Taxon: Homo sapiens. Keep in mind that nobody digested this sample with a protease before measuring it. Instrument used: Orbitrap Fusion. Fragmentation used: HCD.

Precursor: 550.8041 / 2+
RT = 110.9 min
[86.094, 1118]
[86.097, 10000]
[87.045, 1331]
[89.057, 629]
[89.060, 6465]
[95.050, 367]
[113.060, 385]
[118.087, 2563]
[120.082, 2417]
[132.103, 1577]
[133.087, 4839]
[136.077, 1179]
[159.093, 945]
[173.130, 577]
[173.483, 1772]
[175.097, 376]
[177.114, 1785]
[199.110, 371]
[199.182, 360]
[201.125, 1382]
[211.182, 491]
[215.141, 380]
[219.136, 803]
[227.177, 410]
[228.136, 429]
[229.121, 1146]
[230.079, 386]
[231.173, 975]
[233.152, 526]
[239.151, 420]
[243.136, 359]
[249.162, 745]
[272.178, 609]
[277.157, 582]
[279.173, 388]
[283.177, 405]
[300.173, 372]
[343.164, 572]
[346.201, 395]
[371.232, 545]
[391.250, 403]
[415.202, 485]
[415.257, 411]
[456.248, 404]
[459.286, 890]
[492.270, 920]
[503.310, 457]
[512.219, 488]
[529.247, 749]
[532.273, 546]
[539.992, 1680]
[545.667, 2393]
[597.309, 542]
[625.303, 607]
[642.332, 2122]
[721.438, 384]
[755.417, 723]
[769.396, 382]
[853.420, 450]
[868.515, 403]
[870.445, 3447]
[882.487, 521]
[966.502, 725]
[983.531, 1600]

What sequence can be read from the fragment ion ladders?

The precursor m/z of 550.8041 at charge 2+ translates to a neutral mass of 1099.594 Da.

With water plus a proton (19.018) as the starting point, the y ladder from the C-terminus reads:
y1 118.087: +99.069 = V
y2 231.173: +113.086 = L/I
y3 346.201: +115.028 = D
y4 459.286: +113.085 = L/I
Taking the last y ion from MH+ leaves 641.31 = an unread stretch

b series read N-terminus first; origin at a proton (1.007):
b2 300.173: +299.166 = a gap, perhaps L/I + W
b3 415.202: +115.029 = D
b4 529.247: +114.045 = N
b5 642.332: +113.085 = L/I
b6 755.417: +113.085 = L/I
b7 870.445: +115.028 = D
b8 983.531: +113.086 = L/I
Going from the last b ion to the whole peptide (MH+ minus water): 99.06 = V

Sequence with mass gaps: [299.166 Da]DNLLDLV. L stands for leucine or isoleucine, which have the same mass.

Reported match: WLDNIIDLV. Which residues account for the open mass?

WL weighs 299.163, for the gap of 299.166.
Calculated mass 1099.591 Da; observed 1099.594 Da.

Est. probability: 99%
Explained peaks: 118.087 = y1; 231.173 = y2; 346.201 = y3; 459.286 = y4; 300.173 = b2; 415.202 = b3; 529.247 = b4; 642.332 = b5; 755.417 = b6; 870.445 = b7; 983.531 = b8; 512.219 = b4-17; 625.303 = b5-17; 853.420 = b7-17; 966.502 = b8-17; 272.178 = a2; 343.164 = int(LDN); 456.248 = int(LDNI); 86.097 = imm(L/I); 159.093 = imm(W)